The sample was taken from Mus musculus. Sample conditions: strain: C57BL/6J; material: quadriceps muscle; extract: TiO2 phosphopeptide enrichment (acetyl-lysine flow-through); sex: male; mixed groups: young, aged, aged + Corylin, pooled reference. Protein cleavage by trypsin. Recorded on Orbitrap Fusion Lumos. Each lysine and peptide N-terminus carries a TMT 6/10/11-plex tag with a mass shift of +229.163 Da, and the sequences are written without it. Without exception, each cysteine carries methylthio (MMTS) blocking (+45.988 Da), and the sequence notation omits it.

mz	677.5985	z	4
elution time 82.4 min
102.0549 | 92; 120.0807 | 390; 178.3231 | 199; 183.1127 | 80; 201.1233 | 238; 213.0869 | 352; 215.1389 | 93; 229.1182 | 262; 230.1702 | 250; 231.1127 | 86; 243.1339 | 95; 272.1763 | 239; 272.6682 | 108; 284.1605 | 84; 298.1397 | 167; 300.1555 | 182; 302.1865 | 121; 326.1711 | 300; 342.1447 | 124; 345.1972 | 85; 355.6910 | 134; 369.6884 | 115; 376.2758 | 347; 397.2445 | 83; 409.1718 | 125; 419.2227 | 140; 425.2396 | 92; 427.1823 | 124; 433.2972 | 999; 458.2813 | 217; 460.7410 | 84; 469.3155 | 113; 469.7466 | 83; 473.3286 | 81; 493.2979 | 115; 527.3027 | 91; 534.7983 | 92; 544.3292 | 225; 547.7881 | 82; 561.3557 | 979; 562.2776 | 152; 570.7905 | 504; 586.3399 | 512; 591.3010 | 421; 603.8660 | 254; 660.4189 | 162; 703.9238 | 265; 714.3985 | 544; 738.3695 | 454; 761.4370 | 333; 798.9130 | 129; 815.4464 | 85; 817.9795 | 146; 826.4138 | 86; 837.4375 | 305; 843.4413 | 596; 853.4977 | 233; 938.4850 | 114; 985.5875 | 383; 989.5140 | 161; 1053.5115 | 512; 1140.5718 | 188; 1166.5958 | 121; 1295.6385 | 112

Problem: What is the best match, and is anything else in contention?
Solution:
1) VM[+15.9949]DFVTDLEFT[+79.9663]VPDLVQGK - 99%

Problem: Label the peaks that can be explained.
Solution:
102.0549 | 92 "E immonium"; 120.0807 | 390 "F immonium"; 178.3231 | 199 "n/a"; 183.1127 | 80 "n/a"; 201.1233 | 238 "n/a"; 213.0869 | 352 "n/a"; 215.1389 | 93 "n/a"; 229.1182 | 262 "n/a"; 230.1702 | 250 "tag ion"; 231.1127 | 86 "n/a"; 243.1339 | 95 "n/a"; 272.1763 | 239 "n/a"; 272.6682 | 108 "y3-NH3++"; 284.1605 | 84 "n/a"; 298.1397 | 167 "n/a"; 300.1555 | 182 "n/a"; 302.1865 | 121 "n/a"; 326.1711 | 300 "internal PDL"; 342.1447 | 124 "n/a"; 345.1972 | 85 "n/a"; 355.6910 | 134 "n/a"; 369.6884 | 115 "n/a"; 376.2758 | 347 "y1"; 397.2445 | 83 "n/a"; 409.1718 | 125 "n/a"; 419.2227 | 140 "n/a"; 425.2396 | 92 "internal VPDL"; 427.1823 | 124 "n/a"; 433.2972 | 999 "y2"; 458.2813 | 217 "n/a"; 460.7410 | 84 "n/a"; 469.3155 | 113 "n/a"; 469.7466 | 83 "n/a"; 473.3286 | 81 "n/a"; 493.2979 | 115 "y7++"; 527.3027 | 91 "b3-CH4SO"; 534.7983 | 92 "n/a"; 544.3292 | 225 "y3-NH3"; 547.7881 | 82 "n/a"; 561.3557 | 979 "y3"; 562.2776 | 152 "n/a"; 570.7905 | 504 "n/a"; 586.3399 | 512 "n/a"; 591.3010 | 421 "b3"; 603.8660 | 254 "n/a"; 660.4189 | 162 "y4"; 703.9238 | 265 "n/a"; 714.3985 | 544 "n/a"; 738.3695 | 454 "b4"; 761.4370 | 333 "n/a"; 798.9130 | 129 "n/a"; 815.4464 | 85 "n/a"; 817.9795 | 146 "n/a"; 826.4138 | 86 "n/a"; 837.4375 | 305 "b5"; 843.4413 | 596 "n/a"; 853.4977 | 233 "n/a"; 938.4850 | 114 "b6"; 985.5875 | 383 "y7"; 989.5140 | 161 "b7-CH4SO"; 1053.5115 | 512 "b7"; 1140.5718 | 188 "n/a"; 1166.5958 | 121 "b8"; 1295.6385 | 112 "b9"